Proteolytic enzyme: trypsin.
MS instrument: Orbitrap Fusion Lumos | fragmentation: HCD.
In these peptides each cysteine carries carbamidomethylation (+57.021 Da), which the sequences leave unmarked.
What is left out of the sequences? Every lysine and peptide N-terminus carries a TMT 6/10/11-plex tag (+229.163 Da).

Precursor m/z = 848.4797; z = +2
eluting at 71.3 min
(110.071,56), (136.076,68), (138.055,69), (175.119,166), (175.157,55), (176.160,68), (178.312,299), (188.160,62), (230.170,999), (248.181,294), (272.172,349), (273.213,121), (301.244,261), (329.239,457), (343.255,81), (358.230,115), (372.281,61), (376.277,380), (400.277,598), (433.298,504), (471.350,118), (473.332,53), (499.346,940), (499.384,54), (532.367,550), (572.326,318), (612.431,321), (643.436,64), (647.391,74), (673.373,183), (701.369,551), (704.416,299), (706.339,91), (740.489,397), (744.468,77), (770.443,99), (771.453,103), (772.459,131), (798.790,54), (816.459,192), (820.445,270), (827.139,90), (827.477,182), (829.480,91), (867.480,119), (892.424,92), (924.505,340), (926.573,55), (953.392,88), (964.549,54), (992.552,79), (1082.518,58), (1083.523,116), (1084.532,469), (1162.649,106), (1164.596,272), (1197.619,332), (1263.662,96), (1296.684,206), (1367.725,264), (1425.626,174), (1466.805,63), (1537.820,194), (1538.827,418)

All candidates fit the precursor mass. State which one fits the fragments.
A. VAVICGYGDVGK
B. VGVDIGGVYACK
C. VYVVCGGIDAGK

VAVICGYGDVGK, labeled A.

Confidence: very strong, 99%
Assignments: imm. Y at 136.076, cleaved tag at 230.170, a1 at 301.244, b1 at 329.239, a2 at 372.281, y1 at 376.277, b2 at 400.277, y2 at 433.298, a3 at 471.350, b3 at 499.346, y3 at 532.367, b4 at 612.431, y4 at 647.391, y5 at 704.416, a5 at 744.468, b5 at 772.459, b6 at 829.480, y6 at 867.480, y7 at 924.505, a7 at 964.549, b7 at 992.552, y8 at 1084.532, b9 at 1164.596, y9 at 1197.619, b10 at 1263.662, y10 at 1296.684, y11 at 1367.725